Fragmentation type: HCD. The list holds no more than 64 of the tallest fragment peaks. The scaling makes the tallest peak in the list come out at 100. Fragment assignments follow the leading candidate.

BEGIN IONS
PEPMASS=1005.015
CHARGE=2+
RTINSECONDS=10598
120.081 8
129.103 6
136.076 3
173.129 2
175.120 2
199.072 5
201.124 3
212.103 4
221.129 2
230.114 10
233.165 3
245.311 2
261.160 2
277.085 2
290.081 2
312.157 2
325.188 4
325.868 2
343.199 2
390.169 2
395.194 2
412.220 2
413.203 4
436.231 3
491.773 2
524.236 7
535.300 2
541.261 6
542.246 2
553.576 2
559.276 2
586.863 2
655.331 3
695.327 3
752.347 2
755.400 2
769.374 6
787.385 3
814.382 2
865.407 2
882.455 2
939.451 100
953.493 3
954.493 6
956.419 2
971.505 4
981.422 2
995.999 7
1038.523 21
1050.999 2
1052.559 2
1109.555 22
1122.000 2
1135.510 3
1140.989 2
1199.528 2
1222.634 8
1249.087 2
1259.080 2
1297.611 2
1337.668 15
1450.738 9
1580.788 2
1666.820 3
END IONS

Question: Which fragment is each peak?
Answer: y7+ = 939.451; y9+ = 1109.555; y8+ = 1038.523; y11+ = 1337.668; b2+ = 230.114; y12+ = 1450.738; y10+ = 1222.634; imm. F = 120.081; prec-H2O++ = 995.999; b9-NH3+ = 954.493; b5-H2O+ = 541.261; b7-H2O+ = 769.374; b9+ = 971.505; b2-H2O+ = 212.103; b3-H2O+ = 325.188; b4-NH3+ = 413.203; y3+ = 436.231; internal-LS = 201.124; y14+ = 1666.820; b6-NH3+ = 655.331; b9-H2O+ = 953.493; y5+ = 695.327; b7+ = 787.385; internal-LS-CO = 173.129; y4+ = 535.300; b8-H2O+ = 882.455; y1+ = 175.120; b10-H2O+ = 1052.559; b3+ = 343.199; b4-H2O+ = 412.220; b5-NH3+ = 542.246; b5+ = 559.276

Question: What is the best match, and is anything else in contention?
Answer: QTLSELDLAVPFC[+57.0215]VNFR - very strong